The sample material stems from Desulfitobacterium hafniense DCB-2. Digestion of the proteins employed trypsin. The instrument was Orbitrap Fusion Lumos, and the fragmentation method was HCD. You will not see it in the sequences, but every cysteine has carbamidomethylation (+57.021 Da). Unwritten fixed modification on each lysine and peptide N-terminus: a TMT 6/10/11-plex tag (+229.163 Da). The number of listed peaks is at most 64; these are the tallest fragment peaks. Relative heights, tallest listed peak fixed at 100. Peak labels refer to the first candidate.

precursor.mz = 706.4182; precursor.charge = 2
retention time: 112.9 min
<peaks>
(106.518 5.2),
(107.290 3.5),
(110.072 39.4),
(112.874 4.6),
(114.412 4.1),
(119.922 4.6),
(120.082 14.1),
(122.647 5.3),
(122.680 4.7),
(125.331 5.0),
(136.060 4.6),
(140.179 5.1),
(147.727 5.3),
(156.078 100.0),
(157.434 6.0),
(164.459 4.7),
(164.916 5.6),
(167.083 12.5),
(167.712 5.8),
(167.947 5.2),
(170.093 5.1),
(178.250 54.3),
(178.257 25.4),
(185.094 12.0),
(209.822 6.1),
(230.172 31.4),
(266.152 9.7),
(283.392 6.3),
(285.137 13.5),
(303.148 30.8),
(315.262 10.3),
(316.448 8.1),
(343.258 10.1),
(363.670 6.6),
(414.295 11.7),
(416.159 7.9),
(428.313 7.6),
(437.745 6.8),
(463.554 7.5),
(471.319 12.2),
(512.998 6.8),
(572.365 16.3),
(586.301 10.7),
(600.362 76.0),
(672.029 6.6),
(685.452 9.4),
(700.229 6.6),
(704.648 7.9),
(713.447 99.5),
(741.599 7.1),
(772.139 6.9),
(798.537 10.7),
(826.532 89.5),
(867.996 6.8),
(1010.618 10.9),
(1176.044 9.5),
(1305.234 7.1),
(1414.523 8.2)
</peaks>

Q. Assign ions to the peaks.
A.
156.078: y1 +H
303.148: y2 +F
586.301: y5 +PSV
343.258: b1 +I
414.295: b2 +A
471.319: b3 +G
600.362: b4 +E
713.447: b5 +L
826.532: b6 +L
1010.618: b8 +PS
285.137: y2-18
315.262: a1
572.365: a4
685.452: a5
798.537: a6
167.083: internal-PS-18
185.094: internal-PS
110.072: imm(H)
120.082: imm(F)
230.172: cleaved tag

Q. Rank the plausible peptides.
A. IAGELLPSVFH
Conf.: 99%

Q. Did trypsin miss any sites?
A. Zero.

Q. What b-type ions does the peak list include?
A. b1, b2, b3, b4, b5, b6 and b8.

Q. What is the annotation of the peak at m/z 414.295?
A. Ion: b2. m/z: 414.295. Corresponds to the first 2 residues (IA), charge 1+.